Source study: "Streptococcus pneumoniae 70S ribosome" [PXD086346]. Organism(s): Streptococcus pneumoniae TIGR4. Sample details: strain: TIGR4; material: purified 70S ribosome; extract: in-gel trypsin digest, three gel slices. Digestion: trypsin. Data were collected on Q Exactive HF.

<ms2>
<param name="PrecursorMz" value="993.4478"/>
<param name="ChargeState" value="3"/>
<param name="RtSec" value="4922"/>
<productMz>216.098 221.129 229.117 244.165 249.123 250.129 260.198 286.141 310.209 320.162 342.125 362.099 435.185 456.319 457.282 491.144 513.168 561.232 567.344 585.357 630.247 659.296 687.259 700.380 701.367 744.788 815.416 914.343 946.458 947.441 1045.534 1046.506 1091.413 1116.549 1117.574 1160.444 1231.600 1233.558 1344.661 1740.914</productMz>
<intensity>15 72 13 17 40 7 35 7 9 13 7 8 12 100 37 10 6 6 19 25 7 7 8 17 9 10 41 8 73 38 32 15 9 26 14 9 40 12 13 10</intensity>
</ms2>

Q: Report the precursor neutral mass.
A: The calculation (m/z − 1.00728) × 3 returns 2977.322 Da.

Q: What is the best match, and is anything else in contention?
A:
* TFADGSSM[Oxidation]YDSLNTGAIDAVMDDEPVLK (prob. 0.99)

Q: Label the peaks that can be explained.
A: 260.20 is y2 +LK, 456.32 is y4 +PV, 585.36 is y5 +E, 700.38 is y6 +D, 815.42 is y7 +D, 946.46 is y8 +M, 1045.53 is y9 +V, 1116.55 is y10 +A, 1231.60 is y11 +D, 1344.66 is y12 +I, 249.12 is b2 +TF, 320.16 is b3 +A, 435.19 is b4 +D, 1091.41 is b10, 567.34 is y5-H2O, 561.23 is b6-H2O, 221.13 is a2, 216.10 is internal-NT, 229.12 is internal-ID, 286.14 is internal-DAV, 491.14 is internal-MDDE, 513.17 is internal-SM[Oxidation]YD

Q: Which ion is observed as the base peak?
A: That peak, m/z 456.319, is y4: the last 4 residues (PVLK), charge 1+.

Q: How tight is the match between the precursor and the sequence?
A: The m/z calculates to 993.4476, so the error is +0.2 ppm.